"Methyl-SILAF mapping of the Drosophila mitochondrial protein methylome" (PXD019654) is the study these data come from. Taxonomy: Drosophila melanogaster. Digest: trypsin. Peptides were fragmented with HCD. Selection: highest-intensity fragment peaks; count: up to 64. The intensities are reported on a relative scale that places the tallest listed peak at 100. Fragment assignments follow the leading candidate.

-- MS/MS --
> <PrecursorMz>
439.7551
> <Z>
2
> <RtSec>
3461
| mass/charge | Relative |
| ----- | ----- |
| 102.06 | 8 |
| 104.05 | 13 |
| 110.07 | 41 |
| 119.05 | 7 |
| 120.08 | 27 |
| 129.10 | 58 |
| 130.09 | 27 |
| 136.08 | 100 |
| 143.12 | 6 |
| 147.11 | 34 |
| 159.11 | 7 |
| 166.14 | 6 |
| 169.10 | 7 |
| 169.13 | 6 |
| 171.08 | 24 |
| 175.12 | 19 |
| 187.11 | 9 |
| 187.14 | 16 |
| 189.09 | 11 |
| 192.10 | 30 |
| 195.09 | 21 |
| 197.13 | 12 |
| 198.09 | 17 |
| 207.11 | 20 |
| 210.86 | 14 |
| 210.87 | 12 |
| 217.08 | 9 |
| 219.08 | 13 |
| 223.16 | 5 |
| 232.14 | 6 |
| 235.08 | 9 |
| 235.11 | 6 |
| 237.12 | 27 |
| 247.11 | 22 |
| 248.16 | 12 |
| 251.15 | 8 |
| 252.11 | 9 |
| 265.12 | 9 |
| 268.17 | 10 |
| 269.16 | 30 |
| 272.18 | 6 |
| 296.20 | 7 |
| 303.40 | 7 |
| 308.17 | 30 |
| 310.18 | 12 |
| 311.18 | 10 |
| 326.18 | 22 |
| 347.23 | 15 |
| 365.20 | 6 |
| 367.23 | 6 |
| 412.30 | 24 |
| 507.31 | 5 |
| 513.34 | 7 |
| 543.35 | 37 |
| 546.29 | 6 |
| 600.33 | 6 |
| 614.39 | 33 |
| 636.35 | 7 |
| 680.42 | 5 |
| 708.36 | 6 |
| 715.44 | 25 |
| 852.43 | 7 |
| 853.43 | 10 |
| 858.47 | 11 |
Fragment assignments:
ion	m/z
y(1) +K	147.11
y(2) +T	248.16
y(3) +V	347.23
y(5) +PV	543.35
y(5)^2+	272.18
y(6) +A	614.39
y(7) +T	715.44
b(2) +YT	265.12
y(1)-H2O	129.10
y(1)-NH3	130.09
b(2)-H2O	247.11
a(2)	237.12
int. APV	268.17
int. PVV	296.20
int. APVV	367.23
imm Y	136.08
Possible peptides:
#1 YTAPVVTK (prob. 99%)
Monoisotopic mass: 877.4909 Da; Intensity explained: 41%; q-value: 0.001; From protein: RE22786p (Dmel\CG32603, Q8IR57); Taxon: Drosophila melanogaster; Peptide ends: one end was not made by the enzyme; Stretches of unproven order: P4-V5